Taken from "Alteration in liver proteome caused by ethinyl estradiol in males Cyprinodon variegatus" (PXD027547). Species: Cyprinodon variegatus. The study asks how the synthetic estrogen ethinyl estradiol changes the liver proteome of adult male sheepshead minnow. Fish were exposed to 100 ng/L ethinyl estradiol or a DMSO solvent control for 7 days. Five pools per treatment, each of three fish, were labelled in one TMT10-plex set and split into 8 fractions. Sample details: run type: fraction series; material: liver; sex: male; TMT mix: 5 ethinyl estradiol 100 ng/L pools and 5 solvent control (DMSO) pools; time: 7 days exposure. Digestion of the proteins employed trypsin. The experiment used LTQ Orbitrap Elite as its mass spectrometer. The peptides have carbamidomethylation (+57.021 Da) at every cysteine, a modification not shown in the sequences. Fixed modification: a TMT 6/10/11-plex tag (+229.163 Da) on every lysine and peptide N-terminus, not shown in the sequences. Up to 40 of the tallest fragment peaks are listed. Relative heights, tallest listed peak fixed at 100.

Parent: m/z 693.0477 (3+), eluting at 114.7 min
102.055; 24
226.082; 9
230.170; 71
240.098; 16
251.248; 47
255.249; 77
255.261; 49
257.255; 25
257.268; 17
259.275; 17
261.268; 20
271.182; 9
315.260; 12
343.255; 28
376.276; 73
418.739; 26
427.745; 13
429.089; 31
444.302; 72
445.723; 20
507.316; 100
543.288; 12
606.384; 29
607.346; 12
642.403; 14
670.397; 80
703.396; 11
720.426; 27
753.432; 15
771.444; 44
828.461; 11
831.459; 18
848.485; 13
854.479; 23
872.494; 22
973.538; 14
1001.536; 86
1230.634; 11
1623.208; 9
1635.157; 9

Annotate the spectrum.
102.055 = imm. E | 230.170 = whole tag | 315.260 = a1 | 343.255 = b1 | 376.276 = y1 | 444.302 = b2 | 507.316 = y2 | 606.384 = y3 | 642.403 = a4 | 670.397 = b4 | 703.396 = y4-NH3 | 720.426 = y4 | 753.432 = b5-H2O | 771.444 = b5 | 831.459 = y5-NH3 | 848.485 = y5 | 854.479 = b6-H2O | 872.494 = b6 | 973.538 = a7 | 1001.536 = b7

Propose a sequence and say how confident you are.
ITPETTEVEQNVMK (near certain, 99%)

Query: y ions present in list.
y1, y2, y3, y4 and y5.

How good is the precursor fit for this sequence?
Since the calculated m/z is 693.0466, the error works out to +1.6 ppm.

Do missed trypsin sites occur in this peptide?
No.

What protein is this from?
Zgc:110239 (A0A3Q2C7M5), residues 86 to 99.